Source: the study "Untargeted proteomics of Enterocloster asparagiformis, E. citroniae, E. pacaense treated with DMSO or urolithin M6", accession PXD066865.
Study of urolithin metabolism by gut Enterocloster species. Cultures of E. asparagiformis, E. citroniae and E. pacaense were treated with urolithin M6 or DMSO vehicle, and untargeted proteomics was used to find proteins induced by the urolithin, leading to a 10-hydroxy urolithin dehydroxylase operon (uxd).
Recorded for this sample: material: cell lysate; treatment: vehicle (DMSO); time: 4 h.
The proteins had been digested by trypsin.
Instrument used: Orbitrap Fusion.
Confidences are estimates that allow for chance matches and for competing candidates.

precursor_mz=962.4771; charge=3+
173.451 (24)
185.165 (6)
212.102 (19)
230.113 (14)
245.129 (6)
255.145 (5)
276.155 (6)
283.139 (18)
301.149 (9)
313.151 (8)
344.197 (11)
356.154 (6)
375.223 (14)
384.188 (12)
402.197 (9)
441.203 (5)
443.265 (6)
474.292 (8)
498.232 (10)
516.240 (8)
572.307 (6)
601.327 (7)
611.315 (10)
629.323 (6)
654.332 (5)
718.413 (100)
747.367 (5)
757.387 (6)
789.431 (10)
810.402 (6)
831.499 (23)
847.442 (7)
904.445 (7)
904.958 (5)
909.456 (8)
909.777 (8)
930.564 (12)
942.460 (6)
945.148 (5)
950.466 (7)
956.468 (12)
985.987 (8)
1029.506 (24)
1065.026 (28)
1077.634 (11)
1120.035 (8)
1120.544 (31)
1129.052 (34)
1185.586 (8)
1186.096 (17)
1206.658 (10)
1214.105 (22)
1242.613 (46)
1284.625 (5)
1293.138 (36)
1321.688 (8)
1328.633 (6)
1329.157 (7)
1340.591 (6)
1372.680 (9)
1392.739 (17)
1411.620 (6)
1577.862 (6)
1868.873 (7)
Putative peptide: AASATGGIQASYDDGKADEFVIPFVVEK
How sure: near certain
Modified residues: none; Chemical formula: C129H197N31O44; Calculated monoisotopic mass: 2884.4131 Da; Bond coverage: 18 of 27; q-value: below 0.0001; From protein: 2,3-bisphosphoglycerate-independent phosphoglycerate mutase (gpmI, A0ABV1D7Z7); Observed mass: 2884.409 Da; Order taken from the database: A1-S3, Y12-D14, G15-K16, A17-E19, P23-F24, E27-K28
Fragment ions: {"276.16": "y2", "375.22": "y3", "474.29": "y4", "718.41": "y6", "831.50": "y7", "930.56": "y8", "1077.63": "y9", "1392.74": "y12", "1577.86": "y14", "789.43": "y14++", "985.99": "y17++", "1029.51": "y18++", "1065.03": "y19++", "1129.05": "y20++", "1185.59": "y21++", "1214.11": "y22++", "1242.61": "y23++", "1293.14": "y24++", "230.11": "b3", "301.15": "b4", "402.20": "b5", "516.24": "b7", "629.32": "b8", "757.39": "b9", "1120.54": "y20-NH3++", "1284.63": "y24-NH3++", "212.10": "b3-H2O", "283.14": "b4-H2O", "384.19": "b5-H2O", "441.20": "b6-H2O", "498.23": "b7-H2O", "611.32": "b8-H2O", "810.40": "b10-H2O", "601.33": "a8", "956.47": "parent-H2O+++", "245.13": "int(PF)", "344.20": "int(PFV)", "443.27": "int(PFVV)", "572.31": "int(PFVVE)", "1186.10": "y21++ isotope"}